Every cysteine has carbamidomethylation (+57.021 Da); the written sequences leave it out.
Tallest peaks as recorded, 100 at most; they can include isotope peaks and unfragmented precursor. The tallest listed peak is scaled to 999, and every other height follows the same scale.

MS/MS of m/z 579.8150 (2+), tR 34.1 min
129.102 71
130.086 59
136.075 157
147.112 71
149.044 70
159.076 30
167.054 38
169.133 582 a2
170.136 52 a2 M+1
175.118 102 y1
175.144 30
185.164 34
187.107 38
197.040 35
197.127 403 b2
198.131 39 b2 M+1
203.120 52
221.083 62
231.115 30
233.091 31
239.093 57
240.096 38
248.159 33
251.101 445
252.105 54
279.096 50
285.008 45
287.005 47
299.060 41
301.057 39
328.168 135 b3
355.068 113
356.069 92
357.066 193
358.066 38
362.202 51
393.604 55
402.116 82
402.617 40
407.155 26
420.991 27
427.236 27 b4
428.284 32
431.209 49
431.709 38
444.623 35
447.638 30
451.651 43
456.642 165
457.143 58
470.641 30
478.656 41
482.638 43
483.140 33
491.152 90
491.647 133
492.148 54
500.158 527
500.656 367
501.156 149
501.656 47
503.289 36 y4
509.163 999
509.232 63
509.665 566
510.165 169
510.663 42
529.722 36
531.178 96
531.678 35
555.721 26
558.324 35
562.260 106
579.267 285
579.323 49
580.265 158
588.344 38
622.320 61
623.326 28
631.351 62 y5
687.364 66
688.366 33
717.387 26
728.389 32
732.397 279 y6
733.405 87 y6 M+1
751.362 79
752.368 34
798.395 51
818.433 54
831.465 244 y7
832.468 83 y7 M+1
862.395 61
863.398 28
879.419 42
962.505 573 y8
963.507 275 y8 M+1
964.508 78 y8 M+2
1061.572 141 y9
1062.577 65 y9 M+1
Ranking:
1. PVMVTQQTVR (high)
Modifications: none; Chemical formula: C49H87N15O15S; Monoisotopic mass: 1157.6227 Da; Bonds covered: 7 of 9; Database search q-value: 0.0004; Protein match: Myosin-binding protein H (Mybph, P70402); Organism: Mus musculus; Residues whose order the peaks leave open: Q7-V9

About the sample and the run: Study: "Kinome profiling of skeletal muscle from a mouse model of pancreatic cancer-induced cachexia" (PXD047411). In terms of species, the sample is from Mus musculus. Experimental condition: strain: C57BL/6J; material: quadriceps muscle; extract: multiplexed kinase inhibitor bead enrichment. Digestion of the proteins employed trypsin. The measurements used Q Exactive HF as the mass spectrometer and HCD for fragmentation.